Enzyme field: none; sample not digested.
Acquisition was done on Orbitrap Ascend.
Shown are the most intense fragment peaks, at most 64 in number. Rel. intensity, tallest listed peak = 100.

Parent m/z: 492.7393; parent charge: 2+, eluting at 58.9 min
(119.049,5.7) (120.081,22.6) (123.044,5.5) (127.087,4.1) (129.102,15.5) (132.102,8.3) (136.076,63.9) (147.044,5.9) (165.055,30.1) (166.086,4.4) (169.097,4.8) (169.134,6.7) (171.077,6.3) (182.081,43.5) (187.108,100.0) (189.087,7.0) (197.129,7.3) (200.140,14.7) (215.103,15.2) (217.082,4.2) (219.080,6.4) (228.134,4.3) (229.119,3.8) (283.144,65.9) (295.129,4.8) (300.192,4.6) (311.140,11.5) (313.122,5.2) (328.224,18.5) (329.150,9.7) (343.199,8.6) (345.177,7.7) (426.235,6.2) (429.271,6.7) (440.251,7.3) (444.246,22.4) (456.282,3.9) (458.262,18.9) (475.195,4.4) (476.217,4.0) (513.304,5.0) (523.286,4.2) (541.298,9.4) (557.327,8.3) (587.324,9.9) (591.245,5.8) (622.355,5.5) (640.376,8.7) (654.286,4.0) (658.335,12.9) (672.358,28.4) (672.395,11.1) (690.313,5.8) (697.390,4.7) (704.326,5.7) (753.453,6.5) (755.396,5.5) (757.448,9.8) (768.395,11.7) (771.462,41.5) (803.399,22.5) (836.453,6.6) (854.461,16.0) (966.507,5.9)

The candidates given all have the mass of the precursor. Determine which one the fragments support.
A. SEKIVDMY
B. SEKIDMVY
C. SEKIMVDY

A, i.e. SEKIVDMY. Per candidate, the matched b and y ions number 9 for A, 7 for B and 6 for C.

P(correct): 99%
Annotation:
136.076: immonium Y
182.081: y1+
189.087: a2+
217.082: b2+
313.122: y2+
345.177: b3+
440.251: b4-H2O+
456.282: internal KIVD
458.262: b4+
557.327: b5+
672.358: b6+
768.395: y6+
803.399: b7+
Apparently also in the isolation window: DVVDKTPVI (2+, m/z 493.28): y1+ 132.102, b2+ 215.103, y3+ 328.224, y4+ 429.271, y6+ 672.395, b7+ 755.396, y7+ 771.462, b8+ 854.461